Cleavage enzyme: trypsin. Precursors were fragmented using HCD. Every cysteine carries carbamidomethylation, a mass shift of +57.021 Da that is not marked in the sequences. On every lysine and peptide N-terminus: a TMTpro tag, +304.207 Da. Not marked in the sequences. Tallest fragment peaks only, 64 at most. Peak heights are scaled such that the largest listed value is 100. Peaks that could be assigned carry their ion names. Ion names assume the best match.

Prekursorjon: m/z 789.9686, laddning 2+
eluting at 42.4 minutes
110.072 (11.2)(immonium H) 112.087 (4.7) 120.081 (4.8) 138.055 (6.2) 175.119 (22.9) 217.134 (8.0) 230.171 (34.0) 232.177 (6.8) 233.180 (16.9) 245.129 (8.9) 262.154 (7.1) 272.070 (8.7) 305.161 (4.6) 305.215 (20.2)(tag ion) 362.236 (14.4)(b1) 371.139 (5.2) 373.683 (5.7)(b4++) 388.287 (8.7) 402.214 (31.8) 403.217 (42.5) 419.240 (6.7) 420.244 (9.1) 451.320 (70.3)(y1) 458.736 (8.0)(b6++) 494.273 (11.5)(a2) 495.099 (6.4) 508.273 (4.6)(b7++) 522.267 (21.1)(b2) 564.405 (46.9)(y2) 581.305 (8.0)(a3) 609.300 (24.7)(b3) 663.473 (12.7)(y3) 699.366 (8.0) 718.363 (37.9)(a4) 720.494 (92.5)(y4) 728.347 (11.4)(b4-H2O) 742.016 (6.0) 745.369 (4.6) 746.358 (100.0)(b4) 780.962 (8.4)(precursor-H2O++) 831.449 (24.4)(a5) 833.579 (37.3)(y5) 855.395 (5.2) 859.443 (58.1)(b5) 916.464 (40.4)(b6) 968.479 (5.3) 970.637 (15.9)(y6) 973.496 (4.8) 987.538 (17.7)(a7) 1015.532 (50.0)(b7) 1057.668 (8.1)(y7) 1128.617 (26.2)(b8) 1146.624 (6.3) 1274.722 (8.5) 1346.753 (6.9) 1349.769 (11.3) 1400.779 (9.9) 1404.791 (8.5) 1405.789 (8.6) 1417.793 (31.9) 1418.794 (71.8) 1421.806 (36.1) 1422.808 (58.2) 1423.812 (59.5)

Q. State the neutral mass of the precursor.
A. 1577.923 Da, calculated as (m/z − 1.00728) × 2.

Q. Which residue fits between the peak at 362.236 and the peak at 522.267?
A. The distance between the peaks is 160.031, which fits the residue mass of cysteine (C) with carbamidomethylation, 160.031.

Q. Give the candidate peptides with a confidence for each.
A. GCSHIGVLK
Conf.: 0.99

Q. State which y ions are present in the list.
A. y1, y2, y3, y4, y5, y6 and y7.

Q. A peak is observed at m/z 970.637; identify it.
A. m/z: 970.637 | Ion: y6 | Description: the last 6 residues (HIGVLK), charge 1+

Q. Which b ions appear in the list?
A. b1, b2, b3, b4, b5, b6, b7 and b8.